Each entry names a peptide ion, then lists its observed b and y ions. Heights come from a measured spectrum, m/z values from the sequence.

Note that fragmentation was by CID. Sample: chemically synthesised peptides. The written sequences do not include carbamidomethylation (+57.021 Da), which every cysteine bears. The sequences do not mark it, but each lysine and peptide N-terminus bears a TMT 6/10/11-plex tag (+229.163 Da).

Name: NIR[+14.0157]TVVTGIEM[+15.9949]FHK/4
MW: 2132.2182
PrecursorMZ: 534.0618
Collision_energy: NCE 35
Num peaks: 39
257.1710 22 y2++
312.8319 3 y5+++
314.2106 3 b3++
330.7052 6 y3++
344.2131 2 b1
350.5266 1 y6+++
364.7345 2 b4++
369.5337 1 y7+++
376.2757 36 y1
403.2163 1 y8+++
404.2229 8 y4++
414.2687 3 b5++
436.2391 2 y9+++
457.2972 4 b2
463.8029 3 b6++
468.7442 6 y5++
502.9444 6 y11+++
513.3347 100 y2
514.3267 16 b7++
525.2862 20 y6++
542.8375 12 b8++
553.7969 4 y7++
559.6500 1 y12+++
586.6572 10 b13+++
597.3447 1 y13+++
599.3795 19 b9++
604.3207 8 y8++
627.4139 3 b3
653.8550 8 y9++
660.4031 18 y3
663.9008 68 b10++
703.3892 1 y10++
728.4616 3 b4
737.4185 30 b11++
753.9130 2 y11++
807.4385 1 y4
810.9527 14 b12++
879.4821 1 b13++
1084.6676 1 b8

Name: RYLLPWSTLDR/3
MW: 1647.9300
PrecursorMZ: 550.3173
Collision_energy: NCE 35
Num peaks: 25
175.1190 20 y1
193.6393 3 b1++
275.1710 6 b2++
290.1459 1 y2
331.7130 15 b3++
386.2713 4 b1
388.2550 30 b4++
403.2299 4 y3
436.7814 19 b5++
437.7245 31 y7++
494.2665 1 y8++
504.2776 11 y4
529.8210 16 b6++
573.3371 9 b7++
591.3097 39 y5
623.8609 11 b8++
632.3402 1 y10++
662.4187 7 b3
680.4030 6 b9++
737.9164 100 b10++
775.5027 26 b4
777.3890 18 y6
874.4418 33 y7
987.5258 2 y8
1058.6349 2 b6

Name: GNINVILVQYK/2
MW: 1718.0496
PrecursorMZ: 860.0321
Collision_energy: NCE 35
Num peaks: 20
287.1917 6 b1
376.2757 36 y1
401.2346 27 b2
514.3187 24 b3
539.3391 60 y2
628.3616 74 b4
667.3976 93 y3
727.4300 97 b5
766.4661 76 y4
840.5141 97 b6
879.5501 82 y5
953.5981 100 b7
992.6342 85 y6
1052.6665 81 b8
1091.7026 24 y7
1180.7251 37 b9
1205.7455 44 y8
1318.8296 10 y9
1343.7885 15 b10
1432.8726 5 y10

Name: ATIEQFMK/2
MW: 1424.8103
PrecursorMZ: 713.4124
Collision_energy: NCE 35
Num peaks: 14
301.2073 44 b1
376.2757 66 y1
402.2550 61 b2
507.3162 67 y2
515.3391 50 b3
644.3817 100 b4
654.3846 72 y3
772.4402 61 b5
782.4432 85 y4
911.4858 99 y5
919.5087 56 b6
1024.5698 47 y6
1050.5492 41 b7
1125.6176 75 y7

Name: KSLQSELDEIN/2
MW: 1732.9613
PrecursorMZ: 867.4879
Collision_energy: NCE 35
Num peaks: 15
490.2144 1 y4
501.8210 2 b5++
566.3423 9 b6++
587.4281 3 b1
622.8843 8 b7++
680.3978 71 b8++
744.9191 100 b9++
787.5442 11 b3
801.4612 61 b10++
915.6028 3 b4
1002.6348 1 b5
1131.6774 3 b6
1244.7615 6 b7
1359.7885 1 b8
1488.8311 1 b9